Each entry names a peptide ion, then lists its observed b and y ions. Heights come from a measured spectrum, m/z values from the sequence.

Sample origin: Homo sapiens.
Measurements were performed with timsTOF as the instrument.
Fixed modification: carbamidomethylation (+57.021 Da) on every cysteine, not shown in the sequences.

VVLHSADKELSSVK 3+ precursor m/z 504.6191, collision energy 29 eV
246.181 418 [y2]
312.228 479 [b3]
333.213 251 [y3]
395.737 739 [y7++]
420.245 609 [y4]
449.287 270 [b4]
490.264 497 [b9++]
532.285 344 [y10++]
533.329 451 [y5]
536.319 428 [b5]
590.322 302 [b11++]
600.815 613 [y11++]
607.356 400 [b6]
633.838 288 [b12++]
657.357 999 [y12++]
662.372 762 [y6]
706.891 683 [y13++]
722.383 562 [b7]
790.467 316 [y7]
850.478 205 [b8]
905.494 432 [y8]
976.531 479 [y9]
1063.563 316 [y10]
1200.622 172 [y11]
1266.669 200 [b12]

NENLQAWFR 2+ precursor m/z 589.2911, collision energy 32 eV
244.093 283 [b2]
322.187 708 [y2]
358.136 490 [b3]
471.220 327 [b4]
508.267 251 [y3]
579.304 999 [y4]
670.315 185 [b6]
707.362 708 [y5]
820.446 240 [y6]
934.489 403 [y7]
1063.532 276 [y8]

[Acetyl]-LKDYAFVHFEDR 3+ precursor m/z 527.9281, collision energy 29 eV
290.146 349 [y2]
352.162 254 [y5++]
401.696 514 [y6++]
419.188 471 [y3]
475.230 669 [y7++]
510.749 730 [y8++]
566.257 603 [y4]
592.280 382 [y9++]
633.324 396 [b5]
649.794 999 [y10++]
703.316 485 [y5]
704.333 386 [b11++]
713.841 584 [y11++]
780.393 344 [b6]
802.384 542 [y6]
879.461 330 [b7]
949.453 622 [y7]
1020.490 448 [y8]
1183.553 217 [y9]

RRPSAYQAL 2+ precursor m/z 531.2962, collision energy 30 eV
313.210 282 [b2]
331.198 277 [y3]
410.262 540 [b3]
494.261 186 [y4]
497.294 291 [b4]
565.298 999 [y5]
568.331 325 [b5]
731.395 354 [b6]
749.383 411 [y7]
859.453 526 [b7]
905.484 555 [y8]
930.490 378 [b8]

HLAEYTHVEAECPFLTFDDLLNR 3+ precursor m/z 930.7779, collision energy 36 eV
251.150 340 [b2]
289.162 409 [y2]
322.187 613 [b3]
426.704 127 [b7++]
476.238 436 [b8++]
515.330 999 [y4]
540.759 300 [b9++]
553.796 568 [y9++]
576.278 318 [b10++]
614.293 291 [b5]
630.357 490 [y5]
640.799 917 [b11++]
675.856 549 [y11++]
715.341 141 [b6]
720.814 545 [b12++]
745.384 799 [y6]
755.872 513 [y12++]
842.875 291 [b14++]
852.400 159 [b7]
855.911 268 [y14++]
892.452 209 [y7]
899.417 581 [b15++]
949.941 422 [b16++]
951.468 313 [b8]
969.967 132 [y16++]
993.500 309 [y8]
1023.475 559 [b17++]
1080.511 381 [b9]
1080.988 209 [b18++]
1106.584 191 [y9]
1138.502 522 [b19++]
1151.548 159 [b10]
1170.552 295 [y19++]
1195.044 232 [b20++]
1251.586 390 [b21++]
1253.652 218 [y10]
1270.592 500 [y21++]
1280.591 313 [b11]
1327.134 250 [y22++]
1350.705 295 [y11]
1440.621 350 [b12]
1510.736 245 [y12]
1639.778 159 [y13]

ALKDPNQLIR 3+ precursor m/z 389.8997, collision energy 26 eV
288.203 422 [y2]
370.724 496 [y6++]
401.287 829 [y3]
428.238 511 [y7++]
428.250 674 [b4]
492.285 999 [y8++]
525.303 318 [b5]
529.346 896 [y4]
639.346 577 [b6]
643.389 444 [y5]
740.441 725 [y6]
767.405 703 [b7]
855.468 525 [y7]

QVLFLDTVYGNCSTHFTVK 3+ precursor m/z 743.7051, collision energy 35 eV
575.769 799 [y10++]
732.404 999 [y6]
817.445 529 [b7]
819.436 679 [y7]
1136.599 639 [b10]

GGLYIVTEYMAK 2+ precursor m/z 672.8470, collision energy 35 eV
228.134 102 [b3]
349.190 124 [y3]
391.198 506 [b4]
504.282 352 [b5]
512.254 175 [y4]
603.350 161 [b6]
641.296 154 [y5]
742.344 452 [y6]
833.440 98 [b8]
841.412 999 [y7]
954.496 638 [y8]
1117.560 128 [y9]

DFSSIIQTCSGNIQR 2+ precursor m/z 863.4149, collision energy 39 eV
263.103 562 [b2]
303.178 304 [y2]
350.135 328 [b3]
416.262 391 [y3]
437.167 136 [b4]
530.305 388 [y4]
550.251 286 [b5]
587.326 598 [y5]
663.335 297 [b6]
674.358 101 [y6]
791.393 192 [b7]
834.389 402 [y7]
892.441 241 [b8]
935.436 999 [y8]
1052.472 84 [b9]
1063.495 520 [y9]
1139.504 150 [b10]
1176.579 423 [y10]
1196.525 248 [b11]
1289.663 157 [y11]
1310.568 105 [b12]
1376.695 147 [y12]
1423.652 300 [b13]
1463.727 126 [y13]

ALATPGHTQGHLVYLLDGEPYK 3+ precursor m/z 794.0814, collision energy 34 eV
256.166 374 [b3]
357.213 219 [b4]
407.229 496 [y3]
549.279 831 [y9++]
592.812 877 [b12++]
593.293 374 [y5]
642.346 748 [b13++]
648.346 658 [b7]
708.320 664 [y6]
723.878 999 [b14++]
723.885 361 [y12++]
780.420 889 [b15++]
821.404 554 [y7]
877.453 638 [b9]
894.476 670 [b17++]
934.474 748 [b10]
934.488 187 [y8]
987.508 599 [b19++]
1012.515 509 [y18++]
1063.039 586 [y19++]
1097.551 322 [y9]
1098.558 503 [y20++]

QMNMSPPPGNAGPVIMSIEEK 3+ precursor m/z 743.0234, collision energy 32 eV
260.106 544 [b2]
276.155 320 [y2]
374.149 687 [b3]
505.190 552 [b4]
523.284 799 [y9++]
551.794 999 [y10++]
592.222 464 [b5]
605.314 512 [y5]
644.334 983 [y12++]
689.275 496 [b6]
721.371 815 [y14++]
736.355 296 [y6]
769.898 408 [y15++]
786.327 671 [b7]
818.424 408 [y16++]
849.439 671 [y7]
948.507 472 [y8]
984.482 432 [y19++]
1045.560 752 [y9]
1102.581 536 [y10]
1182.503 280 [b12]